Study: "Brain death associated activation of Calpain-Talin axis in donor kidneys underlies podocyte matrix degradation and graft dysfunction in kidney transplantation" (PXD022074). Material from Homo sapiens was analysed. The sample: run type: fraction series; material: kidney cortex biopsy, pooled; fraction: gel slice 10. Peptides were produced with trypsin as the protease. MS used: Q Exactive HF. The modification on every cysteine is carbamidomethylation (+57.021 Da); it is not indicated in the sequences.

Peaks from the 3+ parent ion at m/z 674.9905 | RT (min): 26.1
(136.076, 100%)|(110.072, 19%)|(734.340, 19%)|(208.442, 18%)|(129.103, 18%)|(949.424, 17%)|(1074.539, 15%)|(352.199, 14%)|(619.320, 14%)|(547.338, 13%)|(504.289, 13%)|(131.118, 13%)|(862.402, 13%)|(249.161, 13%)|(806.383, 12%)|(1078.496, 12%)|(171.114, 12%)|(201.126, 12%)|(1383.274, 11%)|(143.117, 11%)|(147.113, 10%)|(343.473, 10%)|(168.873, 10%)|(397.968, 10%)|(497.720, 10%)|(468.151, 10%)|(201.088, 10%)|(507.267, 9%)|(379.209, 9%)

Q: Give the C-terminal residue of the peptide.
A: Lysine, K.

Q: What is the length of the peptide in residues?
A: It contains 16 residues.

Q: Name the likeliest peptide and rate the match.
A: LQHQQLYYSQDDSNRK
Est. probability: 0.99

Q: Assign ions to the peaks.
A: y1+ (147.113), y4+ (504.289), y5+ (619.320), y6+ (734.340), y7+ (862.402), b3+ (379.209), b4+ (507.267), b8+ (1074.539), y1-H2O+ (129.103), immonium H (110.072), immonium Y (136.076)

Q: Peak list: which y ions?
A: y1, y4, y5, y6 and y7.

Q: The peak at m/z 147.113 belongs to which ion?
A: m/z 147.113 represents y1+, namely the last residue (K), charge 1+.

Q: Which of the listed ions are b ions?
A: b3, b4 and b8.

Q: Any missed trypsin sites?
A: No cut occurred after R15, so the count is 1.